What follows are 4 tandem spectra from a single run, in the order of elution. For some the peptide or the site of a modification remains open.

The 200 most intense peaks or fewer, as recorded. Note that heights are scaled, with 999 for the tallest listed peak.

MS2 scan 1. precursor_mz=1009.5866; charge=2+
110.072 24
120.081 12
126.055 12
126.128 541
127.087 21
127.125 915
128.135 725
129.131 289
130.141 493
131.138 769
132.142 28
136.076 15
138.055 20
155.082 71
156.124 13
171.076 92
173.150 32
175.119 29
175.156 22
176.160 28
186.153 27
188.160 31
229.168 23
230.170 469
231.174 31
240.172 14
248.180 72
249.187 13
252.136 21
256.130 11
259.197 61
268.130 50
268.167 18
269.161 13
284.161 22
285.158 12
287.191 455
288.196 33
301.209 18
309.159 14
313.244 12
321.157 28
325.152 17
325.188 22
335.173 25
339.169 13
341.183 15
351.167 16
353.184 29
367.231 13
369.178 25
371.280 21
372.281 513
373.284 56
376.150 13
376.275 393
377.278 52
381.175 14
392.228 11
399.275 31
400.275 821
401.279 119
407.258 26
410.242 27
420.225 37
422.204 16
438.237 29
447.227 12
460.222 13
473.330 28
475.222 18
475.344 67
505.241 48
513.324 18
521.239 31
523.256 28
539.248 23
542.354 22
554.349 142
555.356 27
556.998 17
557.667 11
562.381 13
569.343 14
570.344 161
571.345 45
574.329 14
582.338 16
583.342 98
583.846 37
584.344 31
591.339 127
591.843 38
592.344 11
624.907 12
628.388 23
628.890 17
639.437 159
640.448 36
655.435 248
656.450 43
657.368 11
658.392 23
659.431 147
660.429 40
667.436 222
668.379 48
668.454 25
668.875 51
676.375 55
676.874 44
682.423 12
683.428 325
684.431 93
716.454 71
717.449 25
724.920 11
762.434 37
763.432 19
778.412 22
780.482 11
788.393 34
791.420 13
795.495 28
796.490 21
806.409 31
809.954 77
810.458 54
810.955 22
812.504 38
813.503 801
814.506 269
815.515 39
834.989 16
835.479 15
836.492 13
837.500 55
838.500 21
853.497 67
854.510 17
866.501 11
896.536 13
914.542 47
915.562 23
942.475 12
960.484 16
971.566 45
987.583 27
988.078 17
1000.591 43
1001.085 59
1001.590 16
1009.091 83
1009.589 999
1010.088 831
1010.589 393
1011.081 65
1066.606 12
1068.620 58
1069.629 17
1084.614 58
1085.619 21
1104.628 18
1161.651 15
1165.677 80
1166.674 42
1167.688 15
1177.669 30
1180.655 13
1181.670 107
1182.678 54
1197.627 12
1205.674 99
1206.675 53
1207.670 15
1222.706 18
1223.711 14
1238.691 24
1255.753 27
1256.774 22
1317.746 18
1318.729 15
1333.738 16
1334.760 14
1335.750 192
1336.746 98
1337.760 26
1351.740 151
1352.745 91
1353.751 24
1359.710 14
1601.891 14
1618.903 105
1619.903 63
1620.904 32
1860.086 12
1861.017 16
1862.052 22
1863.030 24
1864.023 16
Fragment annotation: y1 +K[TMT6plex] = 376.275; y2 +V = 475.344; y3 +S = 562.381; y4 +P = 659.431; y5 +G = 716.454; y6 +P = 813.503; y7 +T = 914.542; y8 +G = 971.566; y9 +P[Oxidation] = 1084.614; y10 +P = 1181.670; y10++ = 591.339; y11 +G = 1238.691; y12 +P = 1335.750; y12++ = 668.379; y13++ +L = 724.920; y15 +P[Oxidation]G = 1618.903; y15++ = 809.954; y16++ +I = 866.501; b1 +[TMT6plex]-G = 287.191; b2 +I = 400.275; b3 +P[Oxidation] = 513.324; b4 +G = 570.344; b5 +L = 683.428; b6 +P = 780.482; b7 +G = 837.500; b10 +PP[Oxidation]G = 1104.628; b11 +T = 1205.674; y6-H2O = 795.495; y7-H2O = 896.536; y9-H2O = 1066.606; y10-H2O++ = 582.338; y12-H2O = 1317.746; y12-NH3 = 1318.729; y15-NH3 = 1601.891; a1 = 259.197; a2 = 372.281; a5 = 655.435; a11 = 1177.669; parent-H2O++ = 1000.591; parent-NH3++ = 1001.085; parent++ = 1009.589; PG-CO internal = 127.087; PG internal = 155.082; P[Oxidation]G internal = 171.076; PGP internal = 252.136; GTP internal = 256.130; GPP[Oxidation] internal = 268.130; GLP internal = 268.167; IP[Oxidation]G internal = 284.161; GPP[Oxidation]G internal = 325.152; GLPG internal = 325.188; PGPS internal = 339.169; GPSV internal = 341.183; TPGP internal = 353.184; PP[Oxidation]GT internal = 369.178; PGPP[Oxidation]G internal = 422.204; P[Oxidation]GLPG internal = 438.237; cleaved tag = 230.170; reporter ion = 126.128; reporter ion = 127.125; reporter ion = 128.135; reporter ion = 129.131; reporter ion = 130.141; reporter ion = 131.138; reporter ion iso1 = 132.142; cleaved tag iso1 = 231.174; b1 iso1 = 288.196; a2 iso1 = 373.284; y1 iso1 = 377.278; b2 iso1 = 401.279; b4 iso1 = 571.345; y10++ iso1 = 591.843; y10++ iso2 = 592.344; y4 iso1 = 660.429; y12++ iso1 = 668.875; b5 iso1 = 684.431; y15++ iso1 = 810.458; y15++ iso2 = 810.955; y6 iso1 = 814.506; y6 iso2 = 815.515; b7 iso1 = 838.500; parent-NH3++ iso1 = 1001.590; parent++ iso1 = 1010.088; parent++ iso2 = 1010.589; y9 iso1 = 1085.619; y10 iso1 = 1182.678; b11 iso1 = 1206.675; b11 iso2 = 1207.670; y12 iso1 = 1336.746; y12 iso2 = 1337.760; y15 iso1 = 1619.903; y15 iso2 = 1620.904
Best match: [TMT6plex]-GIP[Oxidation]GLPGPP[Oxidation]GTPGPSVK[TMT6plex] (45%) or [TMT6plex]-GIP[Oxidation]GLP[Oxidation]GPPGTPGPSVK[TMT6plex] (25%) or something unlisted (30%)

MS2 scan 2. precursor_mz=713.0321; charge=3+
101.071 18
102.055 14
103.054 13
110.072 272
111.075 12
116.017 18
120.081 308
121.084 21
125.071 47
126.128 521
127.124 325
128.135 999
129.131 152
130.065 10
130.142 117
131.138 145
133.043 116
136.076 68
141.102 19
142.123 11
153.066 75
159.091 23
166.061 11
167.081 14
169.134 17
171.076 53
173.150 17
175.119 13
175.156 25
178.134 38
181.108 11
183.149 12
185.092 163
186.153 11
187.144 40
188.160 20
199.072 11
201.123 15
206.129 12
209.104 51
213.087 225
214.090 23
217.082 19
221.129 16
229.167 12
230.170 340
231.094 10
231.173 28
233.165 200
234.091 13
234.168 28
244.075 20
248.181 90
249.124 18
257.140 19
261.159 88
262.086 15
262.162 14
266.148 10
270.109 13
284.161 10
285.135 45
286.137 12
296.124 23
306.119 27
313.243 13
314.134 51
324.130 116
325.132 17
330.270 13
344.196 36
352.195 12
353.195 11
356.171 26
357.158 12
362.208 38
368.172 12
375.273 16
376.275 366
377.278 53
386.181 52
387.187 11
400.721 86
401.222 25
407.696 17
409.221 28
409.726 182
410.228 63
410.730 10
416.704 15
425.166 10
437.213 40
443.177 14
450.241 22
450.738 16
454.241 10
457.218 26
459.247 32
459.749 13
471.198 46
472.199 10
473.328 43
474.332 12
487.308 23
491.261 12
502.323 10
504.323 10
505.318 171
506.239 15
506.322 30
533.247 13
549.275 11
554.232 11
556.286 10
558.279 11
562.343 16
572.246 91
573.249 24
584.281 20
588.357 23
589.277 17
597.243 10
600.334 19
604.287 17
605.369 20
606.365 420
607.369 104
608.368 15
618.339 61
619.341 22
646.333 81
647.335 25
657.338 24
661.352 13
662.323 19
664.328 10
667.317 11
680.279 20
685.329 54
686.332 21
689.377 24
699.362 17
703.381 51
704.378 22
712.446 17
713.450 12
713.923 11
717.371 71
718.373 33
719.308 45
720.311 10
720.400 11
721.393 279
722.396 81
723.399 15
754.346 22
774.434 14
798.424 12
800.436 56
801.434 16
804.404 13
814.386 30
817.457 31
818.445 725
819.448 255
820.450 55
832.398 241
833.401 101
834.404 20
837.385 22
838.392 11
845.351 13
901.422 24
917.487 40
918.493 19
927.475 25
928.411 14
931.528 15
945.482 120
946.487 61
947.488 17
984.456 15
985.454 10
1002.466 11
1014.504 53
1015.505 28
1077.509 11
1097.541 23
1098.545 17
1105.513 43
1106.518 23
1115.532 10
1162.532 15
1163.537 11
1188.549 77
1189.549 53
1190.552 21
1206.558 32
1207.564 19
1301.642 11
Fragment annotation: y1 +K[TMT6plex] = 376.275; y2 +E = 505.318; y3 +T = 606.365; y4 +D = 721.393; y5 +P = 818.445; y5++ = 409.726; y6 +L = 931.528; b2 +LF = 261.159; b3 +T = 362.208; b5 +FH = 646.333; b6 +A = 717.371; b7 +D = 832.398; b7++ = 416.704; b8 +I = 945.482; b9 +C[Carbamidomethyl] = 1105.513; b10 +T = 1206.558; y2-H2O = 487.308; y3-H2O = 588.357; y4-H2O = 703.381; y4-H2O++ = 352.195; y5-H2O = 800.436; y5-H2O++ = 400.721; b3-H2O = 344.196; b4-H2O = 491.261; b6-H2O = 699.362; b7-H2O = 814.386; b7-H2O++ = 407.696; b8-H2O = 927.475; b10-H2O = 1188.549; b11-H2O = 1301.642; a2 = 233.165; a5 = 618.339; a6 = 689.377; a7 = 804.404; a8 = 917.487; HA-CO internal = 181.108; PD-CO internal = 185.092; DT-H2O internal = 199.072; HA internal = 209.104; PD internal = 213.087; DT internal = 217.082; FT-CO internal = 221.129; C[Carbamidomethyl]T-CO internal = 234.091; C[Carbamidomethyl]T-H2O internal = 244.075; FT internal = 249.124; FH-CO internal = 257.140; C[Carbamidomethyl]T internal = 262.086; FH internal = 285.135; PDT-H2O internal = 296.124; PDT internal = 314.134; HAD internal = 324.130; FHA internal = 356.171; TFH-H2O internal = 368.172; TFH internal = 386.181; HADI internal = 437.213; PDTE internal = 443.177; TFHA internal = 457.218; FHAD internal = 471.198; FTFH internal = 533.247; Imm-E = 102.055; Imm-H = 110.072; Imm-F = 120.081; Imm-C(cam) = 133.043; cleaved tag = 230.170; reporter ion = 126.128; reporter ion = 127.124; reporter ion = 128.135; reporter ion = 129.131; reporter ion = 130.142; reporter ion = 131.138; Imm-H iso1 = 111.075; Imm-F iso1 = 121.084; PD internal iso1 = 214.090; cleaved tag iso1 = 231.173; a2 iso1 = 234.168; b2 iso1 = 262.162; FH internal iso1 = 286.137; HAD internal iso1 = 325.132; y1 iso1 = 377.278; TFH internal iso1 = 387.187; y5-H2O++ iso1 = 401.222; y5++ iso1 = 410.228; y5++ iso2 = 410.730; FHAD internal iso1 = 472.199; y2 iso1 = 506.322; y3 iso1 = 607.369; y3 iso2 = 608.368; a5 iso1 = 619.341; b5 iso1 = 647.335; y4-H2O iso1 = 704.378; b6 iso1 = 718.373; y4 iso1 = 722.396; y4 iso2 = 723.399; y5-H2O iso1 = 801.434; y5 iso1 = 819.448; y5 iso2 = 820.450; b7 iso1 = 833.401; b7 iso2 = 834.404; a8 iso1 = 918.493; b8 iso1 = 946.487; b8 iso2 = 947.488; b9 iso1 = 1106.518; b10-H2O iso1 = 1189.549; b10-H2O iso2 = 1190.552; b10 iso1 = 1207.564
Best match: LFTFHADIC[Carbamidomethyl]TLPDTEK[TMT6plex] (99%)
Intensity explained: 83%
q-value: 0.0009
Source protein: Albumin (ALB, P02769)
Taxon: Bos taurus

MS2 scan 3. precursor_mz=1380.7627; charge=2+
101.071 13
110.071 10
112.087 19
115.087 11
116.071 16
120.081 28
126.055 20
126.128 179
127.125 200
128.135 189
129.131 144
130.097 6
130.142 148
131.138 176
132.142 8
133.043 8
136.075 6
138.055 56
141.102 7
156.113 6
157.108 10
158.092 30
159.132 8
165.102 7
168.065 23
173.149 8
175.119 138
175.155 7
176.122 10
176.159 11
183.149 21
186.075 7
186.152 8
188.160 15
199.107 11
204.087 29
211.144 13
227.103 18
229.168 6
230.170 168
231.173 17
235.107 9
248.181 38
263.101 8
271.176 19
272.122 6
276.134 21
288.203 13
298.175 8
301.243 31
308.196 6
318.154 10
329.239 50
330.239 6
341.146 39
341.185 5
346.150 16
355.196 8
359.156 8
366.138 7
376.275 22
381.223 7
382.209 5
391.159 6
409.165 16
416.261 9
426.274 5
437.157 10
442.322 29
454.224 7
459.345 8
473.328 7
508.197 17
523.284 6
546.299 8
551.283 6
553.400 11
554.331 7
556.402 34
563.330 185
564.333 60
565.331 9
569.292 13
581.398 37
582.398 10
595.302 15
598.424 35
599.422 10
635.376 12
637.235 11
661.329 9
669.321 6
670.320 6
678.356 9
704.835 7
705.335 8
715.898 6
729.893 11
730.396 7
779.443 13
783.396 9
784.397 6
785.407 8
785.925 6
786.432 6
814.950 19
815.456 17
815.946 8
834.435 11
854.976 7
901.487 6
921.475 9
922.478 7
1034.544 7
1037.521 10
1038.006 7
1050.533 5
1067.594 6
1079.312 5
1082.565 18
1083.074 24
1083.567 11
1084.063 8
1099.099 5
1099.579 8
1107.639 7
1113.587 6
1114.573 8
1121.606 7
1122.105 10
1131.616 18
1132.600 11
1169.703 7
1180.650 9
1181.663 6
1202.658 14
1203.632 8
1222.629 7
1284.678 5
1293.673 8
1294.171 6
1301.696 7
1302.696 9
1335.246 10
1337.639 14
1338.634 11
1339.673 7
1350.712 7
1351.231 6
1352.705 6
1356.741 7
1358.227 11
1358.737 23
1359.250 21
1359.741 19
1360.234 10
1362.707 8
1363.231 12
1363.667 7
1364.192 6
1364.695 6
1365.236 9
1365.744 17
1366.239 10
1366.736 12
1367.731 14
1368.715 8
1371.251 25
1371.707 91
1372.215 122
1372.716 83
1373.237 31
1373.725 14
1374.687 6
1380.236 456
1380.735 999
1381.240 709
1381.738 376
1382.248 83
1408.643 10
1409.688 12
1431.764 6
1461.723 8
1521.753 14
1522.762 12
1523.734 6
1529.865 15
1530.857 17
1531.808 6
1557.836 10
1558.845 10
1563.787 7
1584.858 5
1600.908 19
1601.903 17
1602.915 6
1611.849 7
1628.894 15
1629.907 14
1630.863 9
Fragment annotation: y1 +R = 175.119; y2 +L = 288.203; y3 +Q = 416.261; y4 +F = 563.330; y5 +D = 678.356; y7 +GV = 834.435; y8 +S = 921.475; y10 +PL = 1131.616; y11 +A = 1202.658; b1 +[TMT6plex]-V = 329.239; b2 +L = 442.322; b3 +R = 598.424; b12++ = 729.893; b13++ +V = 779.443; b14 +A = 1628.894; b14++ = 814.950; b20++ = 1099.099; y1-H2O = 157.108; y1-NH3 = 158.092; y2-NH3 = 271.176; y4-NH3 = 546.299; y5-NH3 = 661.329; y10-NH3 = 1114.573; y12-NH3 = 1284.678; b3-NH3 = 581.398; b9-NH3 = 1067.594; b14-NH3 = 1611.849; b15-NH3++ = 854.976; a1 = 301.243; a14 = 1600.908; parent-H2O++ = 1371.251; GVD internal = 272.122; PLS internal = 298.175; PLSG internal = 355.196; SGVD internal = 359.156; DFQ internal = 391.159; PLSGVD internal = 569.292; Imm-Q = 101.071; Imm-R-NH3 = 112.087; Imm-F = 120.081; Imm-C(cam) = 133.043; cleaved tag = 230.170; reporter ion = 126.128; reporter ion = 127.125; reporter ion = 128.135; reporter ion = 129.131; reporter ion = 130.142; reporter ion = 131.138; reporter ion iso1 = 132.142; y1 iso1 = 176.122; cleaved tag iso1 = 231.173; b1 iso1 = 330.239; y4 iso1 = 564.333; y4 iso2 = 565.331; b3-NH3 iso1 = 582.398; b3 iso1 = 599.422; b12++ iso1 = 730.396; b14++ iso1 = 815.456; y8 iso1 = 922.478; a14 iso1 = 1601.903; a14 iso2 = 1602.915; b14 iso1 = 1629.907
Best match: [TMT6plex]-VLRPGSSASLTC[Carbamidomethyl]VAPLSGVDFQLR isolated at M+1 (99%)
Intensity explained: 35%
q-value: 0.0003
Source protein: Alpha-1B-glycoprotein (A1BG, Q2KJF1)
Taxon: Bos taurus

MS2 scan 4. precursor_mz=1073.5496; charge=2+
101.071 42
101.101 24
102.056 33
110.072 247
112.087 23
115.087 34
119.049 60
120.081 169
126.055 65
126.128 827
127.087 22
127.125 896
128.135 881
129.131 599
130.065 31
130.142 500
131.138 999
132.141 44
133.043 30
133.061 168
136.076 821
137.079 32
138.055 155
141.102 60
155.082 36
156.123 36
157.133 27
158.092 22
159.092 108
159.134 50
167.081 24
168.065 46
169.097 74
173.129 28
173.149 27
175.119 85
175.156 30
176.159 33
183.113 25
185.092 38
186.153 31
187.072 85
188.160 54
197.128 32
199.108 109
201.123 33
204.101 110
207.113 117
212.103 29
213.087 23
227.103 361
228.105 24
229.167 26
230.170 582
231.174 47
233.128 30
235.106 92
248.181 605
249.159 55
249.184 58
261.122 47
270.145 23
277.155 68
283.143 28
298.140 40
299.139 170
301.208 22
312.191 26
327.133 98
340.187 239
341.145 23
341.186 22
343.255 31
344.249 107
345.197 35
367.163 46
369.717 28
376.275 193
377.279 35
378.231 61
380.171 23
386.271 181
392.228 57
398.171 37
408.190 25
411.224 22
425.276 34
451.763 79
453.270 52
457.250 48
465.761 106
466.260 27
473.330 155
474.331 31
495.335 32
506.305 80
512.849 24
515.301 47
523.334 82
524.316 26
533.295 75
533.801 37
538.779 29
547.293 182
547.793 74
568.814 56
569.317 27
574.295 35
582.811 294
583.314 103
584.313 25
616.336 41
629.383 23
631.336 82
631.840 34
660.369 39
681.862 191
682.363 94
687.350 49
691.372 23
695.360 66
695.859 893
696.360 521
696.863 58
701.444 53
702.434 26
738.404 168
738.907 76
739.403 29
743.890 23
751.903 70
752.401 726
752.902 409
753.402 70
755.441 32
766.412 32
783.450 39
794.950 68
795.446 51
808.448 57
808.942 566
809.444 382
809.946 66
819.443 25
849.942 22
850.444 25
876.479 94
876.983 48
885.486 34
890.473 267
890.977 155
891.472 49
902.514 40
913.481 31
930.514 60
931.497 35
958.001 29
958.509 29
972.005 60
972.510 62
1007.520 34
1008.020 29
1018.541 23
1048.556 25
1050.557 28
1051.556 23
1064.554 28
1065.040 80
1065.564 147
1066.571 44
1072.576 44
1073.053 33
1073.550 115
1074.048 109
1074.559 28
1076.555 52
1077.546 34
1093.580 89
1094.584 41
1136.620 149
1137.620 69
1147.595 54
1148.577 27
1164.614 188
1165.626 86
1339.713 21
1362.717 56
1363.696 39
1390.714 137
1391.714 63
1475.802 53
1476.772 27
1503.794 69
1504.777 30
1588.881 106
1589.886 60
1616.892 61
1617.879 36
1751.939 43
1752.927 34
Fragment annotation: y1 +N = 133.061; y2 +A = 204.101; y3 +Y = 367.163; b1 +[TMT6plex]-R = 386.271; b2 +H = 523.334; b4 +PY = 783.450; b5 +F = 930.514; b6 +Y = 1093.580; b7 +A = 1164.614; b7++ = 582.811; b8++ +P = 631.336; b9 +E = 1390.714; b9++ = 695.859; b10 +L = 1503.794; b10++ = 752.401; b11 +L = 1616.892; b11++ = 808.942; b12++ +Y = 890.473; b13++ +Y = 972.005; b14++ +A = 1007.520; y2-NH3 = 187.072; b2-NH3 = 506.305; b4-NH3 = 766.412; b5-NH3 = 913.481; b6-NH3 = 1076.555; b7-NH3 = 1147.595; b7-NH3++ = 574.295; b9-NH3++ = 687.350; b10-NH3++ = 743.890; a2 = 495.335; a5 = 902.514; a7 = 1136.620; a9 = 1362.717; a10 = 1475.802; a11 = 1588.881; parent-H2O++ = 1064.554; parent-NH3++ = 1065.040; parent++ = 1073.550; AP-CO internal = 141.102; AP internal = 169.097; PE-CO internal = 199.108; YA-CO internal = 207.113; PE internal = 227.103; PY-CO internal = 233.128; YA internal = 235.106; LY-CO internal = 249.159; PY internal = 261.122; LY internal = 277.155; APE internal = 298.140; YY-CO internal = 299.139; YY internal = 327.133; PEL internal = 340.187; YYA internal = 398.171; PYF internal = 408.190; APEL internal = 411.224; PELL internal = 453.270; PELLY internal = 616.336; Imm-E = 102.056; Imm-H = 110.072; Imm-R-NH3 = 112.087; Imm-F = 120.081; Imm-Y = 136.076; cleaved tag = 230.170; reporter ion = 126.128; reporter ion = 127.125; reporter ion = 128.135; reporter ion = 129.131; reporter ion = 130.142; reporter ion = 131.138; reporter ion iso1 = 132.141; Imm-Y iso1 = 137.079; PE internal iso1 = 228.105; cleaved tag iso1 = 231.174; b7++ iso1 = 583.314; b8++ iso1 = 631.840; b9++ iso1 = 696.360; b9++ iso2 = 696.863; b10++ iso1 = 752.902; b10++ iso2 = 753.402; b11++ iso1 = 809.444; b11++ iso2 = 809.946; b12++ iso1 = 890.977; b12++ iso2 = 891.472; b13++ iso1 = 972.510; b14++ iso1 = 1008.020; parent++ iso1 = 1074.048; b6 iso1 = 1094.584; a7 iso1 = 1137.620; b7 iso1 = 1165.626; b9 iso1 = 1391.714; a11 iso1 = 1589.886
Best match: [TMT6plex]-RHPYFYAPELLYYAN (99%)
Intensity explained: 73%
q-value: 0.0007
Source protein: Albumin (ALB, P02769)
Taxon: Bos taurus
Termini: one end was not made by the enzyme

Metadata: This sample is of Bos taurus origin. Naturally occurring bovine mastitis was studied by quantifying milk and serum proteome changes in healthy cows, cows with subclinical mastitis and cows with clinical mastitis. Samples from individual cows were TMT sixplex labelled together with a pooled internal standard and analysed by shotgun LC-MS/MS; these runs are the serum sets. The sample: material: serum. Protease: trypsin. Data acquired on Q Exactive.